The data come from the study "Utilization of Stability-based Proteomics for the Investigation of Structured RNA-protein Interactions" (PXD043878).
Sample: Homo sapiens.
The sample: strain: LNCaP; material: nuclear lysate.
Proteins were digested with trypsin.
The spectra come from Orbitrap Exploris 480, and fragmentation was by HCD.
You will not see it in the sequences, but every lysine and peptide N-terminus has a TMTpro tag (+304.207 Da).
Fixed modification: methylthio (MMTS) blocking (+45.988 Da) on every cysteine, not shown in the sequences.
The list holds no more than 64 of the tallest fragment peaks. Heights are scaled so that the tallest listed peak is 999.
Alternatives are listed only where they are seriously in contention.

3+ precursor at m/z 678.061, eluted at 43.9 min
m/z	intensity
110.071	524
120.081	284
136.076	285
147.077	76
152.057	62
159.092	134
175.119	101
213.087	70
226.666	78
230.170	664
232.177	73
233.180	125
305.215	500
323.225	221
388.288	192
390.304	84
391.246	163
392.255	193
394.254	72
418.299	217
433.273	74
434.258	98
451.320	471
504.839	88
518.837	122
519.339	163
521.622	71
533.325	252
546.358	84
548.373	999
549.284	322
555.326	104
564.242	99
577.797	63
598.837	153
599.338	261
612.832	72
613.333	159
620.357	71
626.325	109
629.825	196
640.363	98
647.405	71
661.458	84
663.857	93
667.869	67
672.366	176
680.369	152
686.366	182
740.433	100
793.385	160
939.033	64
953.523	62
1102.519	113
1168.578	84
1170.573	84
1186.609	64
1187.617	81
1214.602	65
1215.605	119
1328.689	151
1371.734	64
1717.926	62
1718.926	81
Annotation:
y1+	451.32
y2+	548.37
y3+	661.46
b1+	434.26
b2+	549.28
b5++	555.33
b6++	629.83
b7+	1371.73
b7++	686.37
cleaved tag	305.22
Putative IDs:
* EDKGACLLPK, 99%
PTMs: only the fixed ones; Elemental formula: C71[13C]21H157N15[15N]6O24S2; Calculated mass: 2031.1678 Da; Explained intensity: 29%; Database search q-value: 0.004; Neutral mass: 2031.161 Da; Order not fixed by the main ion series: K3-A5